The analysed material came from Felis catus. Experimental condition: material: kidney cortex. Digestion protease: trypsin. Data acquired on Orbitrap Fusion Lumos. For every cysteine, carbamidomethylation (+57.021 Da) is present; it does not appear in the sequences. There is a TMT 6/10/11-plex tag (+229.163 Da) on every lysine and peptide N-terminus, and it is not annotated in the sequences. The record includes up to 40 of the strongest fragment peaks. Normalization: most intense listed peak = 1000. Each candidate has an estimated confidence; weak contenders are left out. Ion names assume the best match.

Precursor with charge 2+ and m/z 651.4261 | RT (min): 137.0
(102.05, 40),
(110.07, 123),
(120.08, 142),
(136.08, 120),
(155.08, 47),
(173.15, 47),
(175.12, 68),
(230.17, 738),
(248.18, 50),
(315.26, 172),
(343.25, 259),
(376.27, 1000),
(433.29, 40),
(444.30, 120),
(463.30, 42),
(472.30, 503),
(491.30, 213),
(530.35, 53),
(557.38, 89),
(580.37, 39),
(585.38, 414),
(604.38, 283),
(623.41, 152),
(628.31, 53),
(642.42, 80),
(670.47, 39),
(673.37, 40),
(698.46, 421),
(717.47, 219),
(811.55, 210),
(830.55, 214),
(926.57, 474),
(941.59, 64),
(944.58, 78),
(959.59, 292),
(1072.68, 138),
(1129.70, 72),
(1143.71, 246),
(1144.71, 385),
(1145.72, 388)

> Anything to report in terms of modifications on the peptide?
Negative.

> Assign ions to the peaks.
102.05 is immonium E | 230.17 is cleaved tag | 315.26 is a1 | 343.25 is b1 | 376.27 is y1 | 444.30 is a2 | 472.30 is b2 | 491.30 is y2 | 557.38 is a3 | 585.38 is b3 | 604.38 is y3 | 642.42 is precursor-H2O++ | 670.47 is a4 | 698.46 is b4 | 717.47 is y4 | 811.55 is b5 | 830.55 is y5 | 926.57 is b6 | 941.59 is y6-H2O | 959.59 is y6

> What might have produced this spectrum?
LELLIDK (high, 99%)

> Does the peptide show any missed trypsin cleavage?
None.

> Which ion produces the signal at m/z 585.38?
The ion b3 gives the peak at m/z 585.38; it corresponds to the first 3 residues (LEL), charge 1+.